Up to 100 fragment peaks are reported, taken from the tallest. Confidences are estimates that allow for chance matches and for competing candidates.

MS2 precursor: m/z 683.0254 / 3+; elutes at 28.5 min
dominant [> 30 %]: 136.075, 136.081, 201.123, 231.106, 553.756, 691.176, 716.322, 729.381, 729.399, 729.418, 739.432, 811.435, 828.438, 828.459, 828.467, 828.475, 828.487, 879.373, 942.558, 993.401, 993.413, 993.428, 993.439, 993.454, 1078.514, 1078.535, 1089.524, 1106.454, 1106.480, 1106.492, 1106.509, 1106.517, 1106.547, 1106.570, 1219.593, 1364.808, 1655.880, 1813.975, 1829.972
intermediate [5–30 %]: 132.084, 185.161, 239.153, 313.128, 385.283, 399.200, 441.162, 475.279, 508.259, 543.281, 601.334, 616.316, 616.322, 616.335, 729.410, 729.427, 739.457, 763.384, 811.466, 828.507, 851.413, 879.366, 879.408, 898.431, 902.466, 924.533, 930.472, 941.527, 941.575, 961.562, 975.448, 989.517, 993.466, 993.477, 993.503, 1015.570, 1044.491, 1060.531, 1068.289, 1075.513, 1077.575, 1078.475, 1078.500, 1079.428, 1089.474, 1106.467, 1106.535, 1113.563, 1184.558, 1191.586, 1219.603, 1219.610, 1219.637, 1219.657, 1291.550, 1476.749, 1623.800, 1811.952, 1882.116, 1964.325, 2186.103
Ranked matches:
#1 DDDRTLYNLIVIRNQQA [secure, 99%]
PTMs: none
Chemical formula: C87H143N27O30
Calculated monoisotopic mass: 2046.0494 Da
Precursor error: +2.4 ppm
Cleavages seen: 7 of 16
Species: Homo sapiens
Peak labels: imm(Y) (136.08), b9++ (553.76), y5 (616.32), b6 (716.32), y6 (729.40), y7-NH3 (811.44), y7 (828.47), b7 (879.37), y8-NH3 (924.53), b8 (993.43), a9 (1078.51), b9-NH3 (1089.47), b9 (1106.51), b10 (1219.59), b15-H2O (1811.95)

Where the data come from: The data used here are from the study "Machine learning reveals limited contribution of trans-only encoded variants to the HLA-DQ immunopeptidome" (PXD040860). Origin (species): Homo sapiens. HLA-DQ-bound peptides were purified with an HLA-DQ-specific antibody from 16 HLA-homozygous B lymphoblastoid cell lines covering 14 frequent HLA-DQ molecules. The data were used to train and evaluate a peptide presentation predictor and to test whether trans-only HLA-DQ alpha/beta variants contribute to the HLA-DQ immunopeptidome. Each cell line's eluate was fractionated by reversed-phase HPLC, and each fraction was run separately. Sample conditions: run type: fraction series; strain: IHW09072; material: HLA-homozygous B lymphoblastoid cells; medium: RPMI with 15% fetal bovine serum and sodium pyruvate; extract: HLA-DQ-bound peptides (SPVL3 antibody affinity eluate); fraction: RP-HPLC fraction 23. Digestion: none; peptides measured without protease treatment. MS instrument: TripleTOF 5600.